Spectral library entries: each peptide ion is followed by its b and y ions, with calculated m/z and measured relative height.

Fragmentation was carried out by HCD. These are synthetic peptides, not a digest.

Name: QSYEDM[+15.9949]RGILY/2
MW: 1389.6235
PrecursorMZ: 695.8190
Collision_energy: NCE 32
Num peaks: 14
182.081 999 y1+
216.098 420 b2+
295.165 789 y2+
379.161 140 b3+
492.198 80 b8++
621.372 170 y5+
768.407 539 y6+
883.434 390 y7+
983.389 90 b8+
1012.477 490 y8+
1096.473 170 b9+
1175.540 380 y9+
1209.557 70 b10+
1262.572 150 y10+

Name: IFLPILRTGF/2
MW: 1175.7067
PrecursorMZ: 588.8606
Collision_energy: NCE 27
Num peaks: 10
261.160 659 b2+
374.244 90 b3+
402.242 370 y7++
458.784 180 y8++
480.257 30 y4+
593.341 60 y5+
706.425 50 y6+
803.477 999 y7+
916.561 180 y8+
1063.630 30 y9+

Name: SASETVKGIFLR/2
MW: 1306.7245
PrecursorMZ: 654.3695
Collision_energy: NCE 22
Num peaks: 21
159.076 95 b2+
175.119 254 y1+
246.108 79 b3+
288.203 48 y2+
375.151 79 b4+
435.271 254 y3+
467.298 190 y8++
476.199 143 b5+
531.819 111 y9++
548.355 79 y4+
575.335 840 y10++
605.377 999 y5+
610.854 127 y11++
703.362 111 b7+
733.472 809 y6+
760.384 63 b8+
832.540 317 y7+
873.468 95 b9+
933.588 301 y8+
1133.620 111 b11+
1149.663 111 y10+

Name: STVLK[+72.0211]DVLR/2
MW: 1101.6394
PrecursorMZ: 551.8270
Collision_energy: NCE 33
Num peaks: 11
175.119 323 y1+
189.087 198 b2+
288.155 99 b3+
288.203 154 y2+
387.271 158 y3+
401.239 35 b4+
408.253 124 y6++
502.298 355 y4+
702.414 781 y5+
815.499 999 y6+
914.567 464 y7+

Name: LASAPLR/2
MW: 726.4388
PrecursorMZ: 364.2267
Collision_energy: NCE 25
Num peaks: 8
175.119 90 y1+
185.128 240 b2+
272.160 30 b3+
288.203 20 y2+
385.256 180 y3+
456.293 80 y4+
543.325 999 y5+
614.362 400 y6+

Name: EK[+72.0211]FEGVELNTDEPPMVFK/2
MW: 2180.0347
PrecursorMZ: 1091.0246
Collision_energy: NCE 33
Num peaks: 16
147.113 104 y1+
294.181 144 y2+
330.166 365 b2+
393.250 90 y3+
477.234 130 b3+
524.290 33 y4+
621.343 124 y5+
718.396 999 y6+
762.367 37 b6+
847.438 142 y7+
962.465 52 y8+
1063.513 63 y9+
1177.556 176 y10+
1290.640 128 y11+
1419.682 152 y12+
1575.772 72 y14+

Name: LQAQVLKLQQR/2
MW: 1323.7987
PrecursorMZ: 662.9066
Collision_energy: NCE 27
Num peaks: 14
242.150 571 b2+
313.187 285 b3+
431.236 285 y3+
441.246 143 b4+
506.817 143 y8++
540.314 285 b5+
542.335 999 y9++
544.320 428 y4+
606.365 428 y10++
672.415 571 y5+
785.499 714 y6+
884.568 428 y7+
1012.626 285 y8+
1083.663 714 y9+

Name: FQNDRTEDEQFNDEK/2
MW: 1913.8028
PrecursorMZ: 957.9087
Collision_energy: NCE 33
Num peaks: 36
147.113 353 y1+
276.134 277 b2+
276.155 684 y2+
390.177 39 b3+
391.182 389 y3+
503.715 38 b8++
505.225 354 y4+
568.236 92 b9++
632.265 87 b10++
652.294 294 y5+
661.305 108 b5+
705.800 140 b11++
705.810 140 y11++
762.353 85 b6+
762.821 14 b12++
763.324 99 y12++
780.352 82 y6+
820.335 63 b13++
820.345 63 y13++
884.374 28 y14++
884.856 34 b14++
891.396 275 b7+
909.395 233 y7+
1006.422 999 b8+
1024.422 72 y8+
1135.465 627 b9+
1153.464 63 y9+
1254.512 45 y10+
1263.524 573 b10+
1410.592 317 b11+
1410.613 317 y11+
1524.635 187 b12+
1525.640 204 y12+
1639.662 536 b13+
1639.683 536 y13+
1768.704 95 b14+

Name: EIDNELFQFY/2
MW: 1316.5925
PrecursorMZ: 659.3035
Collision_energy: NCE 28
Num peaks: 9
182.081 999 y1+
329.150 949 y2+
457.208 100 y3+
472.204 240 b4+
601.246 509 b5+
714.330 430 b6+
861.399 170 b7+
989.457 210 b8+
1136.526 100 b9+

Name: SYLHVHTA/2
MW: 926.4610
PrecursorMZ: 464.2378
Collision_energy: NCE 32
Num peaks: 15
191.103 529 y2+
251.103 899 b2+
282.648 330 y5++
328.162 999 y3+
339.190 250 y6++
364.187 50 b3+
369.190 190 b6++
419.714 130 b7++
420.722 110 y7++
427.230 320 y4+
501.246 350 b4+
564.289 629 y5+
600.314 330 b5+
677.373 509 y6+
737.373 120 b6+